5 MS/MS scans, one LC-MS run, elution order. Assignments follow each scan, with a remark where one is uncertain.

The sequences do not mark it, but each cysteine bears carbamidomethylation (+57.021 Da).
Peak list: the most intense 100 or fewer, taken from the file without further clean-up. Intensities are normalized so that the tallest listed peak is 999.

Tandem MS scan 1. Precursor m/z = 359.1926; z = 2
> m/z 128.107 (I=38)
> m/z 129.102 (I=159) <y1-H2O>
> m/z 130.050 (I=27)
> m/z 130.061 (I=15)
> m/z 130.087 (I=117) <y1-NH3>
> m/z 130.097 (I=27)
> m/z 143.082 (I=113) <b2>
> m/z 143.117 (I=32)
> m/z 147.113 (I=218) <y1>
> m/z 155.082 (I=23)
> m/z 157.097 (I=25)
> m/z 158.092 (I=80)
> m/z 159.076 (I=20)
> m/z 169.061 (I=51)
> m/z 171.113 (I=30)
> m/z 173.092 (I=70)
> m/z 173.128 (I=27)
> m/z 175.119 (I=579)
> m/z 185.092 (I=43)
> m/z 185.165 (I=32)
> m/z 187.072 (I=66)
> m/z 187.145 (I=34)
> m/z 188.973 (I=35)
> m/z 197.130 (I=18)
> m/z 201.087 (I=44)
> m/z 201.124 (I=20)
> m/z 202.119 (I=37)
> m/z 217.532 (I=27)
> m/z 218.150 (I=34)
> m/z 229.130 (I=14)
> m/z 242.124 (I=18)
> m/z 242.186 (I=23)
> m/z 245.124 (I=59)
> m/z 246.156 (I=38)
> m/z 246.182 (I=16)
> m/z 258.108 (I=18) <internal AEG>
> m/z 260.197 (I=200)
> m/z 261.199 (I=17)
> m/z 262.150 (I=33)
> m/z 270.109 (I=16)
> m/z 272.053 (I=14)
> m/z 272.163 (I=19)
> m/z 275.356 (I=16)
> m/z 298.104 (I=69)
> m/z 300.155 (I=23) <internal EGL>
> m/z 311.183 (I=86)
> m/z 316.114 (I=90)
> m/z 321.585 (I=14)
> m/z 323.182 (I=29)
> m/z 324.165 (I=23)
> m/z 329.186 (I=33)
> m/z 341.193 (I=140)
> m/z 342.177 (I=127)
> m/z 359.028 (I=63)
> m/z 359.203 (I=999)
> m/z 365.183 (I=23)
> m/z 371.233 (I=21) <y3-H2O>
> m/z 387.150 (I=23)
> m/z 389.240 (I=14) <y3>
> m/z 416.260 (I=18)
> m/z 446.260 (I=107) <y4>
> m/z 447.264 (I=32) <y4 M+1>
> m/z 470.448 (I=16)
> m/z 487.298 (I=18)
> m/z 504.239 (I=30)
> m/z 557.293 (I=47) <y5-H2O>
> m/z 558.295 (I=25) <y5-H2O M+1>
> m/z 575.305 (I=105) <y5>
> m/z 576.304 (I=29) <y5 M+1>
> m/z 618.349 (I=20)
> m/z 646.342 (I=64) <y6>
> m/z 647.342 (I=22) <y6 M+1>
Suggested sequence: AAEGLEK
Match confidence: likely
Lower-ranked matches: AAEGELK (long shot)
Precursor neutral mass: 716.371 Da

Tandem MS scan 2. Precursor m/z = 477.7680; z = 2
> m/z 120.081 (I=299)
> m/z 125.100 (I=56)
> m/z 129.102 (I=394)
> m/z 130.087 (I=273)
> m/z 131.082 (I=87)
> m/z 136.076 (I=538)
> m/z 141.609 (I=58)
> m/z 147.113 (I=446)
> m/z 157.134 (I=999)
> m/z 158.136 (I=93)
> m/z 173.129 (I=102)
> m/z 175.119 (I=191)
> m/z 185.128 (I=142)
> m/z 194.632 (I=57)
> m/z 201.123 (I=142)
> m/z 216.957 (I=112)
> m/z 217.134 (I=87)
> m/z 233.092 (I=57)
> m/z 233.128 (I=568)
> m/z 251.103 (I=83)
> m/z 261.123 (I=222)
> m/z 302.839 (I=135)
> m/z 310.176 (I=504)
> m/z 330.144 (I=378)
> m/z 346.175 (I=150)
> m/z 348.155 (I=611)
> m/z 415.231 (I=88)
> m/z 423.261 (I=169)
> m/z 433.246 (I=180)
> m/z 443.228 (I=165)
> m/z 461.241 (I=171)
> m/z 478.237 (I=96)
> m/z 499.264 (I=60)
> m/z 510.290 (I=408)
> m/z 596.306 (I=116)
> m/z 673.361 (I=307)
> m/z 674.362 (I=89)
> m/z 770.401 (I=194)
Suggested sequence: none found
Precursor neutral mass: 953.521 Da

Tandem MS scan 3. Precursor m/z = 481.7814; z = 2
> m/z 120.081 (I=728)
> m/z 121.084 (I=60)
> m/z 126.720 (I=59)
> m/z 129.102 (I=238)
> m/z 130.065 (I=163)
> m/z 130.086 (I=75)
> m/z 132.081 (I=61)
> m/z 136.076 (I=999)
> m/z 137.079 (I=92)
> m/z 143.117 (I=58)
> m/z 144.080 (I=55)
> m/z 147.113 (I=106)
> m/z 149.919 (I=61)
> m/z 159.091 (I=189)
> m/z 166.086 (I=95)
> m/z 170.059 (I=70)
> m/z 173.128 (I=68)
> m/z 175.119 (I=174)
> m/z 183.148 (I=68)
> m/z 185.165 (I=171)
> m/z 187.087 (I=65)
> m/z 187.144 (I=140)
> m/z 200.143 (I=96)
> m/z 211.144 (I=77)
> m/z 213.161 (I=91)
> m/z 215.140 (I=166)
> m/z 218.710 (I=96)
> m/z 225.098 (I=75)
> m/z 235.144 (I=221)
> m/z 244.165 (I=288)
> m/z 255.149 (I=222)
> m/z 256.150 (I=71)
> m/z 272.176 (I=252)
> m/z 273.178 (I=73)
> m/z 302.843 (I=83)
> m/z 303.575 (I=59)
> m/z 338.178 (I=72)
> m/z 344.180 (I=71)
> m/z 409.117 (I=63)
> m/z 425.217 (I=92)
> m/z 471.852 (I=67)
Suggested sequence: no reliable match
Precursor neutral mass: 961.548 Da

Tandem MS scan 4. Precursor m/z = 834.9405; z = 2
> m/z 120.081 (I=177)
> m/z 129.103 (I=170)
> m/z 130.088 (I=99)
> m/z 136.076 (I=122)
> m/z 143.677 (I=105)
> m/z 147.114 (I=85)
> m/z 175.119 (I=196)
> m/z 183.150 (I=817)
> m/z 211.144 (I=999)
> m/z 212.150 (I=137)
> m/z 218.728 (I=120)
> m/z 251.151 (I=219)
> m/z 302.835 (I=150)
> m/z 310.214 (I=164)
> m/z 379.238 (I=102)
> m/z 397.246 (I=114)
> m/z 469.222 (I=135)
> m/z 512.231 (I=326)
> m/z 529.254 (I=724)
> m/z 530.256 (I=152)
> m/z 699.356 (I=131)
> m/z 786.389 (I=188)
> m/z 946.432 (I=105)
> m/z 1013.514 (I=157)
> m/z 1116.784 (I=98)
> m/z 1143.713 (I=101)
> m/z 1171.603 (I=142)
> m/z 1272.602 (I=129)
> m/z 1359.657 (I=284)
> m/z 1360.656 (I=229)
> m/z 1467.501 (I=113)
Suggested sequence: no confident match
Precursor neutral mass: 1667.866 Da

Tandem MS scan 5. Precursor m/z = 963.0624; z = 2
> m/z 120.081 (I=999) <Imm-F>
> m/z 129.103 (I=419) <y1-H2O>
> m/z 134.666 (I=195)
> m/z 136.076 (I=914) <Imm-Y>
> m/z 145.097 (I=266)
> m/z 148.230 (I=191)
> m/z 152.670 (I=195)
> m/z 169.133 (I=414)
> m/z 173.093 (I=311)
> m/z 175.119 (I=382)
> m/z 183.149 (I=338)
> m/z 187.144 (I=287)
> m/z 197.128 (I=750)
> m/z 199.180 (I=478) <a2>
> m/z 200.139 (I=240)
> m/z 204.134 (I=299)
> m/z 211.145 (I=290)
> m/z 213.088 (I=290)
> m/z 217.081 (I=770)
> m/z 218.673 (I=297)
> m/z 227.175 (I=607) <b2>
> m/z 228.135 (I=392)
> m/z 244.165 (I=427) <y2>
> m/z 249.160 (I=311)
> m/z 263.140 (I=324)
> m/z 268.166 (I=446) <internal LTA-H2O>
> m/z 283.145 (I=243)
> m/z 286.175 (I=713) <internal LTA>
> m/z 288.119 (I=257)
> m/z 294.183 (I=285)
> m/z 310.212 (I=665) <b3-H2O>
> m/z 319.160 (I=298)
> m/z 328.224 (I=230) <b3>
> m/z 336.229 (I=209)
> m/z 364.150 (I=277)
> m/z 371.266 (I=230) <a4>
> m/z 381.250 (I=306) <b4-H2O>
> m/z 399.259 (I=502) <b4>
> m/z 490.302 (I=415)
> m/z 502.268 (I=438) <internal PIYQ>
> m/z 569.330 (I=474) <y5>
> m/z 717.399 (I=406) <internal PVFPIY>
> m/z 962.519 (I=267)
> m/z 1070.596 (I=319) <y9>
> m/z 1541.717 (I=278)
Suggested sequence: LLTALPVFPIYQPDIPK
Match confidence: very likely
Mass error: +1.5 ppm; Source protein: ATP-dependent DNA helicase DinG (dinG, B4ESX0); Organism: Proteus mirabilis; Precursor neutral mass: 1924.110 Da

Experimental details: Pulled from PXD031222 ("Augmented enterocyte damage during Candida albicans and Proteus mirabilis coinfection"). Species listed for the study: Candida albicans and Proteus mirabilis HI4320. Recorded for this sample: strain: HI4320; medium: KBM cell culture medium; treatment: none (unconditioned medium); time: 5 h. The digestion used trypsin. Analysis was carried out on Q Exactive HF.